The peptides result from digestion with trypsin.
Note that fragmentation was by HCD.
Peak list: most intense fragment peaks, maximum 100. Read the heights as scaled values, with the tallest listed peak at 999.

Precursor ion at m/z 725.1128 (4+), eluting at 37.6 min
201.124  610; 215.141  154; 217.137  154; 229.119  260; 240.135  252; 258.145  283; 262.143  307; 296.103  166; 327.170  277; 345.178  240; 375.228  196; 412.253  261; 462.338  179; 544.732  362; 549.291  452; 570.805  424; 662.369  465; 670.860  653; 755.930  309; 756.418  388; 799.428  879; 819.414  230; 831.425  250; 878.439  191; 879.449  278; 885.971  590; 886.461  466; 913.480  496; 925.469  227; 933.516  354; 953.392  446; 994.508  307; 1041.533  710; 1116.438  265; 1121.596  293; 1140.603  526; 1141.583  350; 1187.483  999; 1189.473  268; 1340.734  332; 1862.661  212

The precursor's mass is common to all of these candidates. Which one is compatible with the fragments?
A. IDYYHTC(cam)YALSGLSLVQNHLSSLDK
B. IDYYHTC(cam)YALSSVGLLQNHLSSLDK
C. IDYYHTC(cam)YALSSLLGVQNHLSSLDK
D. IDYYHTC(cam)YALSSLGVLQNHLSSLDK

Answer: A

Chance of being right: 99%
Annotated peaks: 201.12 is a2 | 229.12 is b2 | 240.14 is int LSG-H2O | 258.15 is int LSG | 262.14 is y2 | 345.18 is int SGLS | 375.23 is y3 | 549.29 is y5 | 570.81 is y10(2+) | 662.37 is y6 | 670.86 is y12(2+) | 799.43 is y7 | 879.45 is b23(3+) | 913.48 is y8 | 953.39 is b7 | 1041.53 is y9 | 1116.44 is b8 | 1140.60 is y10 | 1187.48 is b9 | 1340.73 is y12